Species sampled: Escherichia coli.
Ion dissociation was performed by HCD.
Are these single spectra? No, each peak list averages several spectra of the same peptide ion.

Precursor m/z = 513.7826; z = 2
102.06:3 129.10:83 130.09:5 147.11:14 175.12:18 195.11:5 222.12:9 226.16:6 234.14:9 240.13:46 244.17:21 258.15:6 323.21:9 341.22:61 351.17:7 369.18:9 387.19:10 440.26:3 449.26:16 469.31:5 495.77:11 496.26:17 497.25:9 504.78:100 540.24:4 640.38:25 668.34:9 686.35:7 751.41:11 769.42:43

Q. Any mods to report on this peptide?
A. No, nothing to report.

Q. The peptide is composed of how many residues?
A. Residue count: 9.

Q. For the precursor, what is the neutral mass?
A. Taking the proton mass 1.00728 off the m/z and then multiplying by 2 gives 1025.551 Da.

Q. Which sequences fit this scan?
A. EKEGNKPPK, 0.99

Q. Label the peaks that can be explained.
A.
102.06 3 a1
129.10 83 y1-H2O
130.09 5 y1-NH3
147.11 14 y1
175.12 18 ?
195.11 5 internal PP
222.12 9 ?
226.16 6 y2-H2O
234.14 9 ?
240.13 46 b2-H2O
244.17 21 y2
258.15 6 b2
323.21 9 y3-H2O
341.22 61 y3
351.17 7 ?
369.18 9 b3-H2O
387.19 10 b3
440.26 3 y8-H2O++
449.26 16 y8++
469.31 5 y4
495.77 11 ?
496.26 17 ?
497.25 9 ?
504.78 100 parent-H2O++
540.24 4 b5-H2O
640.38 25 y6
668.34 9 b6-H2O
686.35 7 b6
751.41 11 y7-H2O
769.42 43 y7

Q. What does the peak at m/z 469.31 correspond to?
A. m/z 469.31: y4, the last 4 residues (KPPK), charge 1+.